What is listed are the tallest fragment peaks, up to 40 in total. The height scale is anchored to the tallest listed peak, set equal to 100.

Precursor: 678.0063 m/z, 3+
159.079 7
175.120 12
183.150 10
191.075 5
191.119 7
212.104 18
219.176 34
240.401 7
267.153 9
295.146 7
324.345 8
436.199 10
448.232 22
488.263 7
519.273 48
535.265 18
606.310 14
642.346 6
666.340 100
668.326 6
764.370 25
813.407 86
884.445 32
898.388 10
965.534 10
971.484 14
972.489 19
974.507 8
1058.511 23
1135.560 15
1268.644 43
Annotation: 175.120 (y1), 448.232 (y3), 519.273 (y4), 666.340 (y5), 813.407 (y6), 884.445 (y7), 971.484 (y8), 1058.511 (y9), 1268.644 (y11), 159.079 (b2), 764.370 (b8), 974.507 (b10), 972.489 (y18-NH3(2+)), 212.104 (b3-H2O), 295.146 (FF internal), 436.199 (PNSH internal), 535.265 (PNSHV internal)
ID: ASAPNSHVPLSSAFFASWR (secure)
Modified residues: none
Calculated mass: 2030.9963 Da
Mass error: +0.4 ppm
Share of listed intensity explained: 77%
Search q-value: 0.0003
From protein: Eosinophil peroxidase (EPX, P11678)
Position in protein: 490-508
Protein's organism: Homo sapiens
Measured neutral mass: 2030.997 Da

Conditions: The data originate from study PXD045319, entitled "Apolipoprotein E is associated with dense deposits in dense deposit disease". Biological source: Homo sapiens. Conditions of this sample: material: laser-microdissected glomeruli (FFPE kidney biopsy); clinical group: dense deposit disease. Proteins were digested with trypsin.